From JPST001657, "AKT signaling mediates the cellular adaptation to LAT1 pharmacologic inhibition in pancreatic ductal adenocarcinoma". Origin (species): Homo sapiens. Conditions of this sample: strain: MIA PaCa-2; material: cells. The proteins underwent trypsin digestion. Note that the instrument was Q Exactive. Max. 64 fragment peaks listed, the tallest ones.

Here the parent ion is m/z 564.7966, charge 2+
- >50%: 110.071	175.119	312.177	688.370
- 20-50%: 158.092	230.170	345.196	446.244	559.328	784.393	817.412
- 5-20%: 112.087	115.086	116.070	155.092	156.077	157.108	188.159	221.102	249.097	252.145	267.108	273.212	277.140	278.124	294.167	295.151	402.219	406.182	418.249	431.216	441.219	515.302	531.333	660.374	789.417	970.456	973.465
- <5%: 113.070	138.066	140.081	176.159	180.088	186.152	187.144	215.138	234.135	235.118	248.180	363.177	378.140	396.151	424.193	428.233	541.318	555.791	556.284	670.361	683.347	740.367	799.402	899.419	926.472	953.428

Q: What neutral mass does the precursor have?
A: Subtract 1.00728 from the m/z and multiply the result by 2: 1127.579 Da.

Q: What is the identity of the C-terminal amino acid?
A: Arginine, symbol R.

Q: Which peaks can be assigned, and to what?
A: y_1 +R 175.119, y_2 +H 312.177, y_3 +E 441.219, y_5 +IE 683.347, y_6 +T 784.393, b_1 +[TMT6plex]-D 345.196, b_2 +T 446.244, b_3 +I 559.328, b_4 +E 688.370, b_5 +E 817.412, y_1-H2O 157.108, y_1-NH3 158.092, y_2-H2O 294.167, y_2-NH3 295.151, y_3-NH3 424.193, b_2-H2O 428.233, b_3-H2O 541.318, b_4-H2O 670.361, b_5-H2O 799.402, a_2 418.249, a_3 531.333, a_4 660.374, a_5 789.417, precursor-H2O 2+ 555.791, precursor-NH3 2+ 556.284, internal TI-CO 187.144, internal TI 215.138, internal EH-H2O 249.097, internal EH 267.108, internal EEH-H2O 378.140, internal EEH 396.151, H immonium 110.071, R-NH3 immonium 112.087, cleaved tag 230.170

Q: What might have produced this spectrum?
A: [TMT6plex]-DTIEEHR
Probability: 99%
Runners-up: none found